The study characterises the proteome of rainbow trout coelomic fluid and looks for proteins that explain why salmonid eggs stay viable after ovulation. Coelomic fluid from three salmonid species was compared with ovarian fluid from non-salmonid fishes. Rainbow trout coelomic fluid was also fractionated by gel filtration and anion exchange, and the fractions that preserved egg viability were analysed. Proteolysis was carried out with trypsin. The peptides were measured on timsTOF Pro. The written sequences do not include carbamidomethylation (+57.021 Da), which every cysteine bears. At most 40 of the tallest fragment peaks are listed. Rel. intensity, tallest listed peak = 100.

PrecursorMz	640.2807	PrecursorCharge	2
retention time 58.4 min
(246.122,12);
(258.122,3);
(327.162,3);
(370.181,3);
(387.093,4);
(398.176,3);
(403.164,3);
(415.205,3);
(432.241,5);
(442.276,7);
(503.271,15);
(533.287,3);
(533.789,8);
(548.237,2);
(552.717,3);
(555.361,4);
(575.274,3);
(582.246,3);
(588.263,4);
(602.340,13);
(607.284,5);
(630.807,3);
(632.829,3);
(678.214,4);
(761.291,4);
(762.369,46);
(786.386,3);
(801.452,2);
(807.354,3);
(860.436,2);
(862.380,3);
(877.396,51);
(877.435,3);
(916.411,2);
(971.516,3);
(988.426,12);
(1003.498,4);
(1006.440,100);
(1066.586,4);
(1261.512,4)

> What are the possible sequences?
SWEDCVAWAR - 0.99

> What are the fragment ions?
mz,ion
246.122,a2
258.122,internal AW
403.164,b3
415.205,y3-NH3
503.271,y4
602.340,y5
678.214,b5
762.369,y6
877.396,y7
988.426,y8-H2O
1006.440,y8

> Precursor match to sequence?
Calculation gives m/z 640.2799, hence an error of +1.3 ppm.

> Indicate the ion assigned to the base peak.
For m/z 1006.440, the assignment is y8: the last 8 residues (EDCVAWAR), charge 1+.

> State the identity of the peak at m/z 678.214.
Identity of m/z 678.214: b5 - the first 5 residues (SWEDC), charge 1+.

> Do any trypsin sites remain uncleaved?
No missed sites.